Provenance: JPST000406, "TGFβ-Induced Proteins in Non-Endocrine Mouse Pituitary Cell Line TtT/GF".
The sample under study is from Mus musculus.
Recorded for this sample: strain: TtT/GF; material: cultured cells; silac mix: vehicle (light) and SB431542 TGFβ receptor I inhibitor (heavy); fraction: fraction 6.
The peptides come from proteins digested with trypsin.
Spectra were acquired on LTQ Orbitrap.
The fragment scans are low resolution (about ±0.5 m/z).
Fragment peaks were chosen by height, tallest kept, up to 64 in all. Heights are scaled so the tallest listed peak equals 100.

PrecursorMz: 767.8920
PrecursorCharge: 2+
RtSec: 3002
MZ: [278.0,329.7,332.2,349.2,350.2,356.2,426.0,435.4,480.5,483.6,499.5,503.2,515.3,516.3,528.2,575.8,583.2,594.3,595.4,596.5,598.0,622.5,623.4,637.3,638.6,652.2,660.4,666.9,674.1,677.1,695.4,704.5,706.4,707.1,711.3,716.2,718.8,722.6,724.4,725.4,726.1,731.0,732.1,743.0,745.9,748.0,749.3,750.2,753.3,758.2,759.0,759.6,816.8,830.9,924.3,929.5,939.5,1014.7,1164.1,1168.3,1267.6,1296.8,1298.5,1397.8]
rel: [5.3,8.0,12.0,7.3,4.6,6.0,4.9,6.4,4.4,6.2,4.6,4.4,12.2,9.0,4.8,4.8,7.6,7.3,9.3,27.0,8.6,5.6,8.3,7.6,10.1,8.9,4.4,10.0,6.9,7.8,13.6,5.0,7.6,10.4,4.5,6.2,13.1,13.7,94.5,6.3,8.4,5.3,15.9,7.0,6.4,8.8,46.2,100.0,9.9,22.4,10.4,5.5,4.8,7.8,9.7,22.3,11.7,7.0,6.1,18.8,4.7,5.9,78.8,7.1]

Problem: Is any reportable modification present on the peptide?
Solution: Modified: yes (a heavy SILAC label on R13).

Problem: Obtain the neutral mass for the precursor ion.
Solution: From (m/z − 1.00728) × 2 we get 1533.769 Da.

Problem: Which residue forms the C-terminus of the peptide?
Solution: Arginine, i.e. R.

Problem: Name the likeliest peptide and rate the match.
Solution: HVLQQFADNDVSR(+6)
Confidence: very strong

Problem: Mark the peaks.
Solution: y11 (1298.5), y5 (596.5), y8 (929.5), b10 or y10-NH3 (1168.3), b3-H2O (332.2), b8 (939.5), prec-H2O(2+) (759.0), b6 (753.3), y3-H2O (349.2), y12 (1397.8), y6(2+) (356.2), b11 (1267.6), y6 (711.3)

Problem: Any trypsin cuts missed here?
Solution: It has none.

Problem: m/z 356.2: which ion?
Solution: Ion y6(2+) is the peak at m/z 356.2: the last 6 residues (DNDVSR), charge 2+.

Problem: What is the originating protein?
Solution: Peroxisomal multifunctional enzyme type 2 (Hsd17b4, P51660), residues 542 to 554.

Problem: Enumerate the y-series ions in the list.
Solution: y5, y6, y8, y11 and y12.